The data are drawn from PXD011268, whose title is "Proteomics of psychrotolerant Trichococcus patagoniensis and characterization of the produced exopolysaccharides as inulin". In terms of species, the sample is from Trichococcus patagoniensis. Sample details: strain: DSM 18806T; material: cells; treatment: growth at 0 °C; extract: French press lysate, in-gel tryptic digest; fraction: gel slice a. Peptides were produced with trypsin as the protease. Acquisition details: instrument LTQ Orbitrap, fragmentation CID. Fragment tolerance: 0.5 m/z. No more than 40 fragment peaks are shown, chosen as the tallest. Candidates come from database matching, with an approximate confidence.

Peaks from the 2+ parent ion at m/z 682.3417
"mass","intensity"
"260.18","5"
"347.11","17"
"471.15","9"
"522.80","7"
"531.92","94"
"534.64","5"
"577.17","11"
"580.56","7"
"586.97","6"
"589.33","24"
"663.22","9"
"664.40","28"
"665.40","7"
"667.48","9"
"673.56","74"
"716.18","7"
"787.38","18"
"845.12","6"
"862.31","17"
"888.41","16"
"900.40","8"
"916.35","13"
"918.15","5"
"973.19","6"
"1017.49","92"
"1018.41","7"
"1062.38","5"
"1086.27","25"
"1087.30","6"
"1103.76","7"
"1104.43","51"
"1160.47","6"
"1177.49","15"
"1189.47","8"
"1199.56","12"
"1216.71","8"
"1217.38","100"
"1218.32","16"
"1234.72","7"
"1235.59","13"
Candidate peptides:
- SVDAERETESLK (0.99)
Theoretical neutral mass: 1362.6627 Da
Precursor mass error: +4.5 ppm
Cleavages seen: 8 of 11
Protein: Ribonuclease R (rnr, A0A2T5IN73)
Protein positions: 619-630
Taxon: Trichococcus patagoniensis
Ion assignments:
  260.18 y2
  347.11 y3
  522.80 y9-H2O++
  531.92 y9++
  577.17 y5
  589.33 y10++
  673.56 precursor-H2O++
  787.38 b7
  862.31 y7
  888.41 b8
  1017.49 b9
  1018.41 b9 isotope
  1062.38 y9
  1086.27 b10-H2O
  1104.43 b10
  1160.47 y10-NH3
  1177.49 y10
  1189.47 a11
  1199.56 b11-H2O
  1217.38 b11
  1218.32 b11 isotope